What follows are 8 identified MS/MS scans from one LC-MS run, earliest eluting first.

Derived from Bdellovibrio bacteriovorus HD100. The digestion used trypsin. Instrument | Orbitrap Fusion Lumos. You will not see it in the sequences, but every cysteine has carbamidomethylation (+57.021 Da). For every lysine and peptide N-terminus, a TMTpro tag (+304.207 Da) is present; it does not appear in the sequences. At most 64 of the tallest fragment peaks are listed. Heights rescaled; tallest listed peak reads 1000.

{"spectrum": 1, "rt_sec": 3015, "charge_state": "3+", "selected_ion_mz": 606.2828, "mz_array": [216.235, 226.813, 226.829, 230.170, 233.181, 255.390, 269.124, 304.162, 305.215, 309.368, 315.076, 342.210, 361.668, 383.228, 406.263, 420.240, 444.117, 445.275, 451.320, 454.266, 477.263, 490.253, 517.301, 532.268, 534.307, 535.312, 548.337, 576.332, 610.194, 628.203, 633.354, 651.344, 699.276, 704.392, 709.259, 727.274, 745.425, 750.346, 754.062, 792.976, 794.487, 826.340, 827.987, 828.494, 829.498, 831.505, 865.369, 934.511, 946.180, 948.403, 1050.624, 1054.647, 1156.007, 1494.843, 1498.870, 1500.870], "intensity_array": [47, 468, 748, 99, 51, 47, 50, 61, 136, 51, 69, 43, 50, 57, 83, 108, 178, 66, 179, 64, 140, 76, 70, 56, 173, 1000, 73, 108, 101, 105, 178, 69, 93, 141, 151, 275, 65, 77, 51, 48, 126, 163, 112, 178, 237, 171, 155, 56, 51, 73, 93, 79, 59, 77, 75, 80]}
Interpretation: DGVGATM(ox)DSMDLER
Estimated probability: 0.90
Modified residues: oxidation on M7; Theoretical neutral mass: 1815.8304 Da; Mass error: -2.1 ppm; Organism: Bdellovibrio bacteriovorus; Residues the ladder does not order: T6-M7, S9-M10, D11-L12, E13-R14
Labelled peaks: 304.162 -> y_2, 305.215 -> cleaved tag, 420.240 -> b_1, 477.263 -> b_2, 532.268 -> y_4, 548.337 -> a_3, 576.332 -> b_3, 633.354 -> b_4, 704.392 -> b_5, 750.346 -> y_6, 865.369 -> y_7

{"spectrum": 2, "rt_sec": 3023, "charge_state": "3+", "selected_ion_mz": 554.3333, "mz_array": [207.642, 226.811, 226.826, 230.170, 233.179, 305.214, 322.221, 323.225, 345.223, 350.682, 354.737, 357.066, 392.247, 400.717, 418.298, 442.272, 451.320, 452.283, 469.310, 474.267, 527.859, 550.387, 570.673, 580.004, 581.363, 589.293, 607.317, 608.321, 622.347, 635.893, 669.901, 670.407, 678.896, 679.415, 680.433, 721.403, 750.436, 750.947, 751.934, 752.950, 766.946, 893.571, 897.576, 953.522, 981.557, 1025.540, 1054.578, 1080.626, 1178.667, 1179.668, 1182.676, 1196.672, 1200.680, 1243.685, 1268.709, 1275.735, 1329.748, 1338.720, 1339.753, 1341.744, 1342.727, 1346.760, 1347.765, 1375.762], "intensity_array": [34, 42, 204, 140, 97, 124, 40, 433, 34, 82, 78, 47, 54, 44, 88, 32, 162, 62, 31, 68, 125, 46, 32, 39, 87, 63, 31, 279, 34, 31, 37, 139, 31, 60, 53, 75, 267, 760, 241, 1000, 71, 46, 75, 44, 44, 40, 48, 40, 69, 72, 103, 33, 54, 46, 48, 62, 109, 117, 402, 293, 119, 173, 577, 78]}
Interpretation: LYVASDTKR
Estimated probability: 0.90
Modified residues: only the fixed ones; Theoretical neutral mass: 1659.9805 Da; Mass error: -1.5 ppm; Organism: Bdellovibrio bacteriovorus; Residues the ladder does not order: A4-D6, K8-R9
Labelled peaks: 305.214 -> cleaved tag, 354.737 -> y_3²⁺, 418.298 -> b_1, 581.363 -> b_2, 622.347 -> y_8²⁺, 680.433 -> b_3, 953.522 -> b_6, 981.557 -> y_6, 1054.578 -> b_7, 1080.626 -> y_7, 1243.685 -> y_8

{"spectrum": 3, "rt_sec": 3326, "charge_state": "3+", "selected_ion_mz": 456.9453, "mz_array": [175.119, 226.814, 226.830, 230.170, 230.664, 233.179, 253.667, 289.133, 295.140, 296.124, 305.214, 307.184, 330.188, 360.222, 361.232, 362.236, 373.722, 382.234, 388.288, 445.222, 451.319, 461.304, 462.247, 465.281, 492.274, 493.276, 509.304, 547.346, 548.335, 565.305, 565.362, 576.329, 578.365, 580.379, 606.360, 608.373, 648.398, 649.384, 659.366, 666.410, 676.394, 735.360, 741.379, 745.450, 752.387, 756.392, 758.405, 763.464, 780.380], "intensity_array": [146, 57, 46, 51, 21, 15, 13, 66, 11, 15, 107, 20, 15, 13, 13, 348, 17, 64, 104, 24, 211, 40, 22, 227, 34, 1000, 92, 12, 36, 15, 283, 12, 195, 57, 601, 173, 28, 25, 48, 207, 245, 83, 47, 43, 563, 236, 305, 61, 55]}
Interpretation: GMLPTNK
Estimated probability: 0.99
Modified residues: only the fixed ones; Theoretical neutral mass: 1367.8092 Da; Mass error: +3.6 ppm; Organism: Bdellovibrio bacteriovorus; Residues the ladder does not order: none
Labelled peaks: 305.214 -> cleaved tag, 362.236 -> b_1, 373.722 -> y_4-NH3²⁺, 382.234 -> y_4²⁺, 451.319 -> y_1, 465.281 -> a_2, 493.276 -> b_2, 548.335 -> y_2-NH3, 565.362 -> y_2, 578.365 -> a_3, 606.360 -> b_3, 648.398 -> y_3-H2O, 649.384 -> y_3-NH3, 666.410 -> y_3, 745.450 -> y_4-H2O, 763.464 -> y_4

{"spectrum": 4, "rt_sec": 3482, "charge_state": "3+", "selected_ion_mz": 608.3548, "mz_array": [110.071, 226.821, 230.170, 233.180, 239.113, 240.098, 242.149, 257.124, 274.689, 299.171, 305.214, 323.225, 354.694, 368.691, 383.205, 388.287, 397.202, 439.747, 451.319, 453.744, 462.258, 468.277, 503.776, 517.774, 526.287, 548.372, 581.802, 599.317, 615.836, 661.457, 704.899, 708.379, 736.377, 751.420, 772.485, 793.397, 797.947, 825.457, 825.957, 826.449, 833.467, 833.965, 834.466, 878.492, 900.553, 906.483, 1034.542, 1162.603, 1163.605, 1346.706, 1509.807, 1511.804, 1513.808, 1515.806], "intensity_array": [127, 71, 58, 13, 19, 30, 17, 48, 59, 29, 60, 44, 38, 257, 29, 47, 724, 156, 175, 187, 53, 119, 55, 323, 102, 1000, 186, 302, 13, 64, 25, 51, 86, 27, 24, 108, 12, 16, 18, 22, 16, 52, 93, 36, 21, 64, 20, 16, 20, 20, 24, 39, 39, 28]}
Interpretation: YMHGIQQIPK
Estimated probability: 0.99
Modified residues: only the fixed ones; Theoretical neutral mass: 1822.0421 Da; Mass error: +0.3 ppm; Organism: Bdellovibrio bacteriovorus; Residues the ladder does not order: none
Labelled peaks: 110.071 -> imm. H, 242.149 -> IQ internal, 257.124 -> QQ internal, 274.689 -> y_2²⁺, 299.171 -> GIQ internal, 305.214 -> cleaved tag, 368.691 -> b_3²⁺, 397.202 -> b_4²⁺, 451.319 -> y_1, 453.744 -> b_5²⁺, 468.277 -> b_1, 517.774 -> b_6²⁺, 548.372 -> y_2, 581.802 -> b_7²⁺, 599.317 -> b_2, 661.457 -> y_3, 708.379 -> a_3, 736.377 -> b_3, 772.485 -> y_4-NH3, 793.397 -> b_4, 878.492 -> a_5, 900.553 -> y_5-NH3, 906.483 -> b_5, 1034.542 -> b_6, 1162.603 -> b_7, 1163.605 -> b_7 iso1

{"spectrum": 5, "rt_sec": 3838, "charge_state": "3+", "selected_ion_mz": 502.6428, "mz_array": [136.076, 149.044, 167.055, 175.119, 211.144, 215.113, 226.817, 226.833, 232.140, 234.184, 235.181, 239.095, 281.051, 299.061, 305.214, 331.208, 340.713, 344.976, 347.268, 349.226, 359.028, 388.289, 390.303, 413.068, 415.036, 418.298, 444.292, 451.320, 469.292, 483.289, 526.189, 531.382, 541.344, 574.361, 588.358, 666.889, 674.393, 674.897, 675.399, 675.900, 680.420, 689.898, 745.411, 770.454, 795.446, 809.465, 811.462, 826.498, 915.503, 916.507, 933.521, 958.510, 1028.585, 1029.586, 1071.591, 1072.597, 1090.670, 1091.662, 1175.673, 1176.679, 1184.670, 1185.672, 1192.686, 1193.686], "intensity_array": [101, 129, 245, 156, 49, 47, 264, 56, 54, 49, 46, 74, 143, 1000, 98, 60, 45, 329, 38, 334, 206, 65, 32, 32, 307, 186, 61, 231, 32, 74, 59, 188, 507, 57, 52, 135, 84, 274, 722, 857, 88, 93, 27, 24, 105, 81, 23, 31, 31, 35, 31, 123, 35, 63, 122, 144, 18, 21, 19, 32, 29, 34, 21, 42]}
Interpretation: LLYDRPLVGR
Estimated probability: 0.99
Modified residues: only the fixed ones; Theoretical neutral mass: 1504.9050 Da; Mass error: +1.0 ppm; Organism: Bdellovibrio bacteriovorus; Residues the ladder does not order: Y3-D4
Labelled peaks: 136.076 -> imm. Y, 175.119 -> y_1, 215.113 -> y_2-NH3, 232.140 -> y_2, 305.214 -> cleaved tag, 331.208 -> y_3, 340.713 -> y_6-NH3²⁺, 349.226 -> y_6²⁺, 390.303 -> a_1, 418.298 -> b_1, 444.292 -> y_4, 483.289 -> b_5²⁺, 531.382 -> b_2, 541.344 -> y_5, 588.358 -> b_7²⁺, 680.420 -> y_6-NH3, 795.446 -> y_7-NH3, 809.465 -> b_4, 958.510 -> y_8-NH3, 1071.591 -> y_9-NH3, 1072.597 -> y_9-NH3 iso1

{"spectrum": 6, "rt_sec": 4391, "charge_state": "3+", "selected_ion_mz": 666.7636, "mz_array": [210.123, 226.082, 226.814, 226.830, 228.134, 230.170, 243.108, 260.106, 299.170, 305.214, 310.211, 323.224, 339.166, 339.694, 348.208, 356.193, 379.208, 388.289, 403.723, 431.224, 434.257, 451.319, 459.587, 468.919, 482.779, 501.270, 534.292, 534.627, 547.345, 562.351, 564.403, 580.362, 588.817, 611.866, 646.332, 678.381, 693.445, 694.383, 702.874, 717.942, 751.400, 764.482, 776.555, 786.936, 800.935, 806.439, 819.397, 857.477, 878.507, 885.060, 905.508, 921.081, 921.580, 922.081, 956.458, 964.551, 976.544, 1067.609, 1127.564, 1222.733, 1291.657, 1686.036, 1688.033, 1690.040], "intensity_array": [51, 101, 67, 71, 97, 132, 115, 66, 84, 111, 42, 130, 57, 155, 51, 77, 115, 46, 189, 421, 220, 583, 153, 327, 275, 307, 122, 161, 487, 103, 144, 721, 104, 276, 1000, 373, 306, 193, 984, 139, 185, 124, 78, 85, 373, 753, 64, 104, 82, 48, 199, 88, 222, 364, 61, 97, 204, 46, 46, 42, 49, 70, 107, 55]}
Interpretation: EKLQDLVLK
Estimated probability: 0.90
Modified residues: only the fixed ones; Theoretical neutral mass: 1997.2706 Da; Mass error: -0.8 ppm; Organism: Bdellovibrio bacteriovorus; Residues the ladder does not order: K2-D5, L6-V7
Labelled peaks: 305.214 -> cleaved tag, 434.257 -> b_1, 451.319 -> y_1, 564.403 -> y_2, 611.866 -> b_5²⁺, 717.942 -> b_7²⁺, 776.555 -> y_4, 1222.733 -> b_5

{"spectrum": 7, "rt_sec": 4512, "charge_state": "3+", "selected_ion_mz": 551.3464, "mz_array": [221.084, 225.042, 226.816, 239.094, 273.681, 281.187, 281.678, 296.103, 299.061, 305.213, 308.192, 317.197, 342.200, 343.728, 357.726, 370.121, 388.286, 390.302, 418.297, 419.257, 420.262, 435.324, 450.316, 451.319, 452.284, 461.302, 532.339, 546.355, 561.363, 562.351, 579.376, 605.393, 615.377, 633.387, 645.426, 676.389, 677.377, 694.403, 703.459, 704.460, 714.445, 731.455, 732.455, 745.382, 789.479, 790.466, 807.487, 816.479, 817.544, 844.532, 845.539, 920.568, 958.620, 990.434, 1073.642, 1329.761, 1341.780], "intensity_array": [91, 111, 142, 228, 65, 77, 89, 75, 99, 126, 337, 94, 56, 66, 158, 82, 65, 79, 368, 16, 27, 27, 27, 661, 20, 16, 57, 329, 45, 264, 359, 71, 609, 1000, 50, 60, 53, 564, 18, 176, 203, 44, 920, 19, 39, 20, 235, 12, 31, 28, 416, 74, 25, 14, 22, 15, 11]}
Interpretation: IQSVLLDQK
Estimated probability: 0.99
Modified residues: only the fixed ones; Theoretical neutral mass: 1651.0166 Da; Mass error: +0.5 ppm; Organism: Bdellovibrio bacteriovorus; Residues the ladder does not order: none
Labelled peaks: 281.678 -> y_2-NH3²⁺, 305.213 -> cleaved tag, 342.200 -> LLD internal, 390.302 -> a_1, 418.297 -> b_1, 451.319 -> y_1, 546.355 -> b_2, 561.363 -> y_2-H2O, 562.351 -> y_2-NH3, 579.376 -> y_2, 605.393 -> a_3, 615.377 -> b_3-H2O, 633.387 -> b_3, 676.389 -> y_3-H2O, 677.377 -> y_3-NH3, 694.403 -> y_3, 704.460 -> a_4, 714.445 -> b_4-H2O, 732.455 -> b_4, 789.479 -> y_4-H2O, 790.466 -> y_4-NH3, 807.487 -> y_4, 817.544 -> a_5, 845.539 -> b_5, 920.568 -> y_5, 958.620 -> b_6, 1073.642 -> b_7

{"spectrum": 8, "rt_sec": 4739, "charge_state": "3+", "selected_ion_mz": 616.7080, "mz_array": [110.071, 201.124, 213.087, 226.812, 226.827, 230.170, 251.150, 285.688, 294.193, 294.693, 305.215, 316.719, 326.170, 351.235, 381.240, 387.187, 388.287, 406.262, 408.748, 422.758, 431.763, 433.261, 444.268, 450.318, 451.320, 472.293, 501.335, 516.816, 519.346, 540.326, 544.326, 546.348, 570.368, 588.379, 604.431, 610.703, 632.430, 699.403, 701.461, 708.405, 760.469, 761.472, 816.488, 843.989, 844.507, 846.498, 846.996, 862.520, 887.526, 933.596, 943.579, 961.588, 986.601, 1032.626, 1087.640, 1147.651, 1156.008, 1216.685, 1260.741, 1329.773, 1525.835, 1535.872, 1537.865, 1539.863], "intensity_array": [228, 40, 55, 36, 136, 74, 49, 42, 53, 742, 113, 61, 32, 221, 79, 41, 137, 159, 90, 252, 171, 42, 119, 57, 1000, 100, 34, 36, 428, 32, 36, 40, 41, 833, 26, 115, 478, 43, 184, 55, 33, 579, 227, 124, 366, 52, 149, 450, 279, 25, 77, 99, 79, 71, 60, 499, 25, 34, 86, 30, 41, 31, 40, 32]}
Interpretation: TILETVADLHK
Estimated probability: 0.99
Modified residues: only the fixed ones; Theoretical neutral mass: 1847.1013 Da; Mass error: +0.4 ppm; Organism: Bdellovibrio bacteriovorus; Residues the ladder does not order: none
Labelled peaks: 110.071 -> imm. H, 201.124 -> TV internal, 251.150 -> LH internal, 294.693 -> y_2²⁺, 305.215 -> cleaved tag, 351.235 -> y_3²⁺, 387.187 -> TVAD internal, 406.262 -> b_1, 408.748 -> y_4²⁺, 444.268 -> y_5²⁺, 451.320 -> y_1, 501.335 -> b_2-H2O, 519.346 -> b_2, 544.326 -> y_7²⁺, 570.368 -> y_2-H2O, 588.379 -> y_2, 604.431 -> a_3, 610.703 -> precursor-H2O³⁺, 632.430 -> b_3, 699.403 -> b_10²⁺, 701.461 -> y_3, 761.472 -> b_4, 816.488 -> y_4, 844.507 -> b_5-H2O, 862.520 -> b_5, 887.526 -> y_5, 933.596 -> a_6, 943.579 -> b_6-H2O, 961.588 -> b_6, 986.601 -> y_6, 1032.626 -> b_7, 1087.640 -> y_7, 1147.651 -> b_8, 1216.685 -> y_8, 1260.741 -> b_9, 1329.773 -> y_9